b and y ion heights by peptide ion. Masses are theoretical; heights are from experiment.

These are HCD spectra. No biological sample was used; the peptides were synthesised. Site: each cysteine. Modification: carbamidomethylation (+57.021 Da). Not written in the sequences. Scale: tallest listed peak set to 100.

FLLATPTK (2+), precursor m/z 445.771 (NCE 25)
147.11	1	y1
261.16	44	b2
315.69	3	y6(2+)
345.21	17	y3
372.24	2	y7(2+)
374.24	4	b3
445.28	1	b4
446.26	11	y4
517.30	23	y5
630.38	100	y6
743.47	10	y7

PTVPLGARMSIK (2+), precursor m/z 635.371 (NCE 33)
147.11	7	y1
199.11	28	b2
298.18	8	b3
395.23	1	b4
486.79	29	y9(2+)
536.32	12	y10(2+)
586.84	2	y11(2+)
705.41	1	y6
762.43	10	y7
875.51	5	y8
972.57	100	y9
1010.55	2	b10
1071.63	7	y10
1123.63	2	b11
1172.68	3	y11

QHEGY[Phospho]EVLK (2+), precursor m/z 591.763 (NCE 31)
147.11	92	y1
260.20	58	y2
266.12	18	b2
359.27	17	y3
395.17	9	b3
488.31	11	y4
527.73	52	y8(2+)
731.34	11	y5
788.36	100	y6
824.26	2	b6
917.40	56	y7
923.33	6	b7
1036.41	6	b8

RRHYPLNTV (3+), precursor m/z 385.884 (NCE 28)
118.09	13	y1
219.13	8	y2
225.64	2	b3(2+)
307.17	26	b4(2+)
313.21	1	b2
355.70	7	b5(2+)
412.24	35	b6(2+)
469.26	100	b7(2+)
519.78	11	b8(2+)
613.33	1	b4

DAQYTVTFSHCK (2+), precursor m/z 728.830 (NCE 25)
147.11	4	y1
187.07	24	b2
307.14	24	y2
315.13	76	b3
444.20	16	y3
478.19	28	b4
531.23	28	y4
571.77	20	y9(2+)
579.24	20	b5
635.80	44	y10(2+)
671.32	20	y11(2+)
678.30	36	y5
779.35	92	y6
878.42	60	y7
979.47	100	y8
1142.53	68	y9

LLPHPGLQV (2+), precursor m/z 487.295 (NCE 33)
118.09	12	y1
227.18	22	b2
246.14	8	y2
359.23	2	y3
374.21	2	y7(2+)
461.29	4	b4
513.30	100	y5
615.36	3	b6
650.36	5	y6
728.45	8	b7
747.41	59	y7
856.50	6	b8
860.50	3	y8

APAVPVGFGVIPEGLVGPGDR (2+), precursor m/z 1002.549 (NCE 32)
169.10	24	b2
175.12	5	y1
240.13	73	b3
339.20	35	b4
436.26	4	b5
444.22	4	y4
498.76	2	y10(2+)
501.24	13	y5
535.32	4	b6
555.30	1	y11(2+)
592.35	2	b7
600.31	5	y6
713.39	1	y7
739.41	3	b8
770.42	12	y8
796.44	2	b9
833.45	18	y17(2+)
882.99	3	y18(2+)
895.50	3	b10
899.46	2	y9
996.51	89	y10
1008.59	4	b11
1109.59	27	y11
1208.66	8	y12
1265.68	30	y13
1412.75	11	y14
1469.77	27	y15
1568.84	8	y16
1665.90	100	y17
1836.00	2	y19

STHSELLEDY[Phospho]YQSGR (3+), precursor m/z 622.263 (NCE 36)
175.12	50	y1
232.14	32	y2
319.17	47	y3
326.15	11	b3
413.18	10	b4
427.17	14	y6(2+)
447.23	60	y4
542.22	60	b5
610.29	100	y5
655.30	91	b6
768.39	24	b7
853.32	57	y6
968.35	63	y7
1012.46	25	b9

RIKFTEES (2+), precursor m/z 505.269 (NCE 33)
106.05	41	y1
235.09	14	y2
270.19	36	b2
273.18	3	b4(2+)
323.71	16	b5(2+)
364.14	3	y3
388.23	35	b6(2+)
398.29	45	b3
452.75	77	b7(2+)
465.18	2	y4
545.36	36	b4
646.40	33	b5
740.35	2	y6
775.45	100	b6
904.49	15	b7

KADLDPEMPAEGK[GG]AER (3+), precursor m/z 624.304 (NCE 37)
175.12	17	y1
200.14	3	b2
304.16	5	y2
315.17	7	b3
375.20	10	y3
428.25	7	b4
486.25	23	y8(2+)
543.28	49	b5
617.34	9	y4
640.33	5	b6
674.36	48	y5
769.37	57	b7
803.40	43	y6
874.44	57	y7
900.41	25	b8
971.49	100	y8
1068.50	3	b10
1102.53	5	y9

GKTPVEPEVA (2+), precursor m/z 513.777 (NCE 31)
186.12	19	b2
189.12	32	y2
287.17	9	b3
355.20	7	b7(2+)
415.22	30	y4
419.72	16	b8(2+)
469.25	7	b9(2+)
483.29	8	b5
544.26	4	y5
612.34	32	b6
643.33	4	y6
740.38	5	y7
838.43	100	b8
841.43	5	y8
937.50	12	b9

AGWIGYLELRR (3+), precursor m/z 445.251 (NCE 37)
129.07	9	b2
175.12	48	y1
222.66	14	y3(2+)
315.15	16	b3
331.22	1	y2
343.72	12	y5(2+)
425.25	14	y6(2+)
444.30	10	y3
453.76	100	y7(2+)
510.30	84	y8(2+)
573.35	7	y4
603.34	9	y9(2+)
631.85	19	y10(2+)
686.43	7	y5
849.49	1	y6
906.52	12	y7
1019.60	3	y8

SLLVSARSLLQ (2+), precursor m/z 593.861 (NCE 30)
147.08	41	y1
201.12	58	b2
260.16	15	y2
314.21	55	b3
373.24	1	y3
413.28	6	b4
437.26	3	y8(2+)
493.80	3	y9(2+)
500.31	2	b5
616.38	9	y5
687.41	32	y6
727.45	9	b7
774.45	100	y7
814.48	2	b8
873.52	58	y8
927.56	14	b9
986.60	31	y9
1040.65	22	b10

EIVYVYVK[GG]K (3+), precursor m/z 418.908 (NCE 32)
147.11	9	y1
243.13	25	b2
326.19	6	y4(2+)
342.20	22	b3
389.25	85	y2
488.32	57	y3
505.27	22	b4
604.33	5	b5
651.38	100	y4
750.45	40	y5
913.51	10	y6